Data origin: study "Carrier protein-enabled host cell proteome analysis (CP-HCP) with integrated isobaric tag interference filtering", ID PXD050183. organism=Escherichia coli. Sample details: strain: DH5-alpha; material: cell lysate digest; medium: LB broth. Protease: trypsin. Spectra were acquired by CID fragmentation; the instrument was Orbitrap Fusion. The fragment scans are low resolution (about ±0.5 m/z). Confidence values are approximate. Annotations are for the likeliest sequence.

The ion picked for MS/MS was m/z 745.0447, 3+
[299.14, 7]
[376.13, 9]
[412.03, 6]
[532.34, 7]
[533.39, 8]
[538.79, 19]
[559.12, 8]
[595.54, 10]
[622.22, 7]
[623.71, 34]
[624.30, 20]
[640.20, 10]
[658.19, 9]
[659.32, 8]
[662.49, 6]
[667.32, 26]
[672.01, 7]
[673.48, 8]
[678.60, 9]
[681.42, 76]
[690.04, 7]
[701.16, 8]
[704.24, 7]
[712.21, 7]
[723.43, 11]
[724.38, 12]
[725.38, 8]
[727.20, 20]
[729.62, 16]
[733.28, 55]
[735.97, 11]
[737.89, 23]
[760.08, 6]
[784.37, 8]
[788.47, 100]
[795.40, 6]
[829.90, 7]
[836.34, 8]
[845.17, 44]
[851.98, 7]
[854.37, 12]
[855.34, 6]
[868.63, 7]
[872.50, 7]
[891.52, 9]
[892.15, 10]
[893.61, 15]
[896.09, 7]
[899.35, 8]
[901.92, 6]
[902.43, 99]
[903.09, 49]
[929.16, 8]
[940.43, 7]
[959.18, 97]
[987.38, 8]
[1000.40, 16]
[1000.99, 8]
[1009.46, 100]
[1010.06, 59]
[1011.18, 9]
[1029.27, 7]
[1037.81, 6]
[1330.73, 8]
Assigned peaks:
376.13  y1+
538.79  y7++
595.54  y8++
623.71  y9++
681.42  y10++
737.89  y11++
788.47  y12++
845.17  y13++
902.43  y14++
959.18  y15++
1009.46  y16++
673.48  y16+++
658.19  b6+
872.50  b8+
987.38  b9+
893.61  y14-H2O++
299.14  b3-H2O+
854.37  b8-H2O+
855.34  b8-H2O+ M+1
Sequence: SQTIDLTLDGLSC[Carbamidomethyl]GHC[Carbamidomethyl]VK[TMT6plex] - 99%
Theoretical neutral mass: 2232.1081 Da
Mass error: +1.8 ppm
Share of listed intensity explained: 55%
Bond coverage: 11 of 17
Protein: Copper-exporting P-type ATPase (copA, Q8XD24)
Order not shown by the fragments: S1-Q2, S12-V17